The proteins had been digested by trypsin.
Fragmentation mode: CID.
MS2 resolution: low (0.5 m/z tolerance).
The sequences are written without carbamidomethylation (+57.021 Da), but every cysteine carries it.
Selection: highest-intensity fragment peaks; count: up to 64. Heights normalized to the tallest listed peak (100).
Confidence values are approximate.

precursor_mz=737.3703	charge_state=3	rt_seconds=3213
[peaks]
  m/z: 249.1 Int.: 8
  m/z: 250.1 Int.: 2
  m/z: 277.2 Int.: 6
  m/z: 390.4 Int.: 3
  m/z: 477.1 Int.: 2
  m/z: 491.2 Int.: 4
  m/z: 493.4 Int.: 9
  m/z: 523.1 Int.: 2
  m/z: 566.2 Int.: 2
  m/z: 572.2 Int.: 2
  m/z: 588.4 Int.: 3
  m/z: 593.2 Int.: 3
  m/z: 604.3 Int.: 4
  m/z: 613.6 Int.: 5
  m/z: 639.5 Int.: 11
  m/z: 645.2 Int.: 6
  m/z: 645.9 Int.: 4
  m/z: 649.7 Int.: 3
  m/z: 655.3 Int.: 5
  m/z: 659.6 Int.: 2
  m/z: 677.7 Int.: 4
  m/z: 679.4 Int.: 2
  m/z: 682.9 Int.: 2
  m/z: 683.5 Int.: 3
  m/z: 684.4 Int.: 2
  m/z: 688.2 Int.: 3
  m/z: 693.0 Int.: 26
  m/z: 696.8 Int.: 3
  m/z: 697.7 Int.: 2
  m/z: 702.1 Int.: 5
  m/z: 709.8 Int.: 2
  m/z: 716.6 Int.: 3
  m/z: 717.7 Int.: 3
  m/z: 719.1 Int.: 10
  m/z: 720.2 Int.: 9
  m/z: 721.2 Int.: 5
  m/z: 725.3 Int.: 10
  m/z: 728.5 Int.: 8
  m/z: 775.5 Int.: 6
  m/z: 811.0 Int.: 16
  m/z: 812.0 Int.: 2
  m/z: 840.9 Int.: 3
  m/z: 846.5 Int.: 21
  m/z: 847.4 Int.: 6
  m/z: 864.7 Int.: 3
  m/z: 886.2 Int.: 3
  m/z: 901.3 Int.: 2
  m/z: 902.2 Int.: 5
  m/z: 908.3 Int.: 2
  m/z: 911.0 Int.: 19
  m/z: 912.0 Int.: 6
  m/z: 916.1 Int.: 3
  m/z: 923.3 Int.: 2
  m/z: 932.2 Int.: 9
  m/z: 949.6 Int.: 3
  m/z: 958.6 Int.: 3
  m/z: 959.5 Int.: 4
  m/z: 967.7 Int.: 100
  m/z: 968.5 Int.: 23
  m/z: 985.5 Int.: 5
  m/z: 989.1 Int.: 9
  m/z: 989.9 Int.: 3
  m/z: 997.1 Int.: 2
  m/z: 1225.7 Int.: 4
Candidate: YIIEAANHPTDPEADEILAK
Reliability: 90%
Other candidates: none
Mods: none
Intensity explained: 45%
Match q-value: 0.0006
Observed mass: 2209.089 Da
Order not shown by the fragments: Y1-I2, A6-D11, P12-A14, D15-K20
Assigned peaks:
688.2 → y6
985.5 → y9
493.4 → y9^2
811.0 → y15^2
846.5 → y16^2
911.0 → y17^2
967.7 → y18^2
277.2 → b2
390.4 → b3
1225.7 → b11
639.5 → y18-H2O^3
249.1 → a2